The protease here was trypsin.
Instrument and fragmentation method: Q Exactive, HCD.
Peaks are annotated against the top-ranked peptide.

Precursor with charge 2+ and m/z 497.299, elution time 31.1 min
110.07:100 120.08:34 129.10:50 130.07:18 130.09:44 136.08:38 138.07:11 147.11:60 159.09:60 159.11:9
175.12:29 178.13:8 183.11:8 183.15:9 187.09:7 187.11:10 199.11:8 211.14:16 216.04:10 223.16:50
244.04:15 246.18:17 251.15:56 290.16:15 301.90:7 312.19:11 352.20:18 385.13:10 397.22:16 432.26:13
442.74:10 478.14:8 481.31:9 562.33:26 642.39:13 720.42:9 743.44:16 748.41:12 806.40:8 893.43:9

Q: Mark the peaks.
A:
147.11: y(1)+
246.18: y(2)+
432.26: y(3)+
642.39: y(5)+
743.44: y(6)+
251.15: b(2)+
352.20: b(3)+
562.33: b(5)+
748.41: b(6)+
129.10: y(1)-H2O+
130.09: y(1)-NH3+
223.16: a(2)+
720.42: a(6)+
183.15: internal PL-CO
199.11: internal TP
211.14: internal PL
312.19: internal LTP
397.22: internal PLW
110.07: imm(H)
159.09: imm(W)

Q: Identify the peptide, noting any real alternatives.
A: HLTPLWVK (confidence 99%)

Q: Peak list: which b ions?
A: b2, b3, b5 and b6.

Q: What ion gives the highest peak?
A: The identity of the m/z 110.07 peak is imm(H): the immonium ion of histidine.

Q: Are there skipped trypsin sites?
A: Zero.

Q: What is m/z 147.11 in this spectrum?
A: The peak at m/z 147.11 comes from y(1)+, that is, the last residue (K), charge 1+.